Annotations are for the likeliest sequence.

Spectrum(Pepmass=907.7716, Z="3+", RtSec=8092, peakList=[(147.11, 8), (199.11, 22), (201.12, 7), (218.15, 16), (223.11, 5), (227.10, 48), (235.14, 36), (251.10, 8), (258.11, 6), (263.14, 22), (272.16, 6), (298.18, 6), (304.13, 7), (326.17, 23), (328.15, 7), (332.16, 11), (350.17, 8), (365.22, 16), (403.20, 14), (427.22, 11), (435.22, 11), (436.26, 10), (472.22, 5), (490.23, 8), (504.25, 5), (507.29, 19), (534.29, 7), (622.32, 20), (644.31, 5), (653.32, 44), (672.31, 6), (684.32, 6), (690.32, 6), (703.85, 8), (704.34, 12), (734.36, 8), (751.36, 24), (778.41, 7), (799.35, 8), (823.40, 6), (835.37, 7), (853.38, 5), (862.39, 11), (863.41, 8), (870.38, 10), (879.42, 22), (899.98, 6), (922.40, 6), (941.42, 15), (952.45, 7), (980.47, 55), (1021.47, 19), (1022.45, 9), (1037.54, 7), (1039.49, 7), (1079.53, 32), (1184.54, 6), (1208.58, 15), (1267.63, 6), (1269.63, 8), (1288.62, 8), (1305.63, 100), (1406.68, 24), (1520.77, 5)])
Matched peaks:
147.11  y(1)
218.15  y(2)
365.22  y(3)
436.26  y(4)
507.29  y(5)
622.32  y(6)
751.36  y(7)
879.42  y(8)
980.47  y(9)
1079.53  y(10)
1208.58  y(11)
1305.63  y(12)
653.32  y(12)^2
1406.68  y(13)
703.85  y(13)^2
263.14  b(2)
350.17  b(3)
534.29  b(5)
823.40  b(8)
952.45  b(9)
1039.49  b(10)
201.12  y(2)-17
862.39  y(8)-17
1288.62  y(12)-17
644.31  y(12)-18^2
332.16  b(3)-18
403.20  b(4)-18
734.36  b(7)-18
1021.47  b(10)-18
1184.54  b(11)-18
235.14  a(2)
199.11  int(TP)
223.11  int(YS-28)
227.10  int(PE)
251.10  int(YS)
258.11  int(QE)
272.16  int(SAL)
326.17  int(PEV)
328.15  int(TPE)
427.22  int(TPEV)
435.22  int(YSAL)
684.32  int(PEVTQE)
704.34  y(13)^2 isotope
Proposed peptides: {"VYSALSMAESYLTPEVTQEDAAFAK": "confident"}
Calculated mass: 2720.2891 Da | Bond coverage: 19 of 24 | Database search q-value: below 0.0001 | From protein: Cysteine--tRNA ligase (cysS, Q6MKR7) | Position in protein: 318-342 | Organism: Bdellovibrio bacteriovorus | Observed mass: 2720.293 Da | Residues whose order the peaks leave open: V1-Y2, A4-L5, S6-A8, Y11-L12

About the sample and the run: Peptides were produced with trypsin as the protease. Fragmentation: HCD.